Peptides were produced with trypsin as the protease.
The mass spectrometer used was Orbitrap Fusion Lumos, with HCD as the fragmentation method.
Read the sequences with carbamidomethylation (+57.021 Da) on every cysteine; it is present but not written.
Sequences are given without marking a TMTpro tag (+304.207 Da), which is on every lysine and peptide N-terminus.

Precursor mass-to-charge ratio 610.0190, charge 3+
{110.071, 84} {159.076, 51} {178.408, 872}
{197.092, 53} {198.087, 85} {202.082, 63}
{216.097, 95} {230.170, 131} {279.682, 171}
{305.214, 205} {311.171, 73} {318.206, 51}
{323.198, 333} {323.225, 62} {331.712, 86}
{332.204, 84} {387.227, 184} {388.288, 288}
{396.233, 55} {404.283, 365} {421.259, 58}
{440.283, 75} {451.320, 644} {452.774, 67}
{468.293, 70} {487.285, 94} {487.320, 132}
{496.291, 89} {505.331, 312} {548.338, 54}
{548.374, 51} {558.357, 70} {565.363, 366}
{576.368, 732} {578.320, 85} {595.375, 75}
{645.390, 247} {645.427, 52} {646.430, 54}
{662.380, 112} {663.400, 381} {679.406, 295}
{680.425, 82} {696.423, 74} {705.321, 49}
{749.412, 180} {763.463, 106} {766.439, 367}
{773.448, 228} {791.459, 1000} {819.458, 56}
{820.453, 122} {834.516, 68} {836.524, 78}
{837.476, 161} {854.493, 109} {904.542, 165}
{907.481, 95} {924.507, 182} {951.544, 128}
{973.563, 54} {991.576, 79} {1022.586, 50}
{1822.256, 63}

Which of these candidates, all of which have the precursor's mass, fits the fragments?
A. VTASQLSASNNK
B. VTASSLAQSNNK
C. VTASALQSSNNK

Chosen: A (VTASQLSASNNK).

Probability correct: 0.99
Fragment annotation: {"159.076": "int. AS", "198.087": "int. SQ-H2O", "202.082": "int. SN", "216.097": "int. SQ", "305.214": "intact tag", "404.283": "b1", "451.320": "y1", "487.320": "b2-H2O", "505.331": "b2", "548.338": "y2-NH3", "548.374": "a3", "558.357": "b3-H2O", "565.363": "y2", "576.368": "b3", "645.390": "b4-H2O", "662.380": "y3-NH3", "663.400": "b4", "679.406": "y3", "749.412": "y4-NH3", "763.463": "a5", "766.439": "y4", "773.448": "b5-H2O", "791.459": "b5", "819.458": "y5-H2O", "820.453": "y5-NH3", "837.476": "y5", "904.542": "b6", "907.481": "y6-NH3", "924.507": "y6", "973.563": "b7-H2O", "991.576": "b7"}